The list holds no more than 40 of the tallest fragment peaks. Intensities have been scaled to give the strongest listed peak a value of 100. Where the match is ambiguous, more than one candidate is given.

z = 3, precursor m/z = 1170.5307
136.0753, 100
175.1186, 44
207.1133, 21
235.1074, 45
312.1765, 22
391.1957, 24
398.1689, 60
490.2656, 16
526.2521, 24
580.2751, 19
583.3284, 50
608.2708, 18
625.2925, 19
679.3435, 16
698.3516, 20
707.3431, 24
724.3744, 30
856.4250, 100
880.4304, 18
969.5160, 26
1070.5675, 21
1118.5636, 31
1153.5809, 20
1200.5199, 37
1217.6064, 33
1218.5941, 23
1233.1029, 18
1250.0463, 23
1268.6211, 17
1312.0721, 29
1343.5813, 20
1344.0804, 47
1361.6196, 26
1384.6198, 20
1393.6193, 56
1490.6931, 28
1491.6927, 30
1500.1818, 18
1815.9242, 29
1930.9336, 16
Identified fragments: y1 +R = 175.1186, y2 +H = 312.1765, y5 +SAL = 583.3284, y6 +D = 698.3516, y8 +GT = 856.4250, y9 +I = 969.5160, y10 +T = 1070.5675, y11 +M(ox) = 1217.6064, y14 +GTD = 1490.6931, y22^2+ = 1200.5199, y23^2+ +V = 1250.0463, y25^2+ +GM = 1344.0804, y26^2+ +V = 1393.6193, y28^2+ +NV = 1500.1818, b2 +YA = 235.1074, b3 +Y = 398.1689, b5 +LN = 625.2925, b6 +V = 724.3744, y7-H2O^2+ = 391.1957, y12-CH4SO = 1268.6211, y25-CH4SO^2+ = 1312.0721, y26-CH4SO^2+ = 1361.6196, y26-H2O^2+ = 1384.6198, b5-NH3 = 608.2708, b6-NH3 = 707.3431, a2 = 207.1133, internal YLNV = 490.2656, immonium Y = 136.0753, y14 isotope = 1491.6927
Suggested sequence: YAYLNVVGMVGSIDN(deam)DFC(cam)GTDM(ox)TIGTDSALHR [leaning]

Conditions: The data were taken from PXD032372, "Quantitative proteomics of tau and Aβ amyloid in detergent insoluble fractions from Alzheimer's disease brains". Sample organism: Homo sapiens. Recorded for this sample: material: frontal cortex; clinical group: Alzheimer's disease. Enzyme used for proteolysis: trypsin. Mass spectrometer: Orbitrap Eclipse. Fragmentation method: HCD.